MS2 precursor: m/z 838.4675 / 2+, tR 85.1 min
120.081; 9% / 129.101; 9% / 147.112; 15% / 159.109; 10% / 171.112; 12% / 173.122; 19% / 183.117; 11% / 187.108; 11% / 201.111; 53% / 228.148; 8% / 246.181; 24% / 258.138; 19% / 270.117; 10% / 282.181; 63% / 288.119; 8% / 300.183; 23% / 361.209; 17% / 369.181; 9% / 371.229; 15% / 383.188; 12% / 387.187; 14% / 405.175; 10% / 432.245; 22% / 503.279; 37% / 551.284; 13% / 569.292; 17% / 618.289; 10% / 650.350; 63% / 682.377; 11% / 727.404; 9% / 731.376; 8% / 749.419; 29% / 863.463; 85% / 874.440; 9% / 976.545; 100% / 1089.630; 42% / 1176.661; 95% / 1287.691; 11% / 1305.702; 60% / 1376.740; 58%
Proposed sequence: LSVAESLLNVFAADVK, high
Formula: C76H126N18O24 | Calculated mass: 1674.9192 Da | Bond coverage: 13 of 15 | Neutral mass: 1674.920 Da | Order taken from the database: L1-V3
Matched peaks:
147.112,y1
246.181,y2
361.209,y3
432.245,y4
503.279,y5
650.350,y6
749.419,y7
863.463,y8
976.545,y9
1089.630,y10
1176.661,y11
1305.702,y12
1376.740,y13
371.229,b4
129.101,y1-H2O
1287.691,y12-H2O
282.181,b3-H2O
569.292,b6-H2O
682.377,b7-H2O
171.112,internal VA
187.108,internal SV
288.119,internal AES
387.187,internal SVAE
405.175,internal FAAD
120.081,immonium F

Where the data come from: Proteolysis was carried out with trypsin.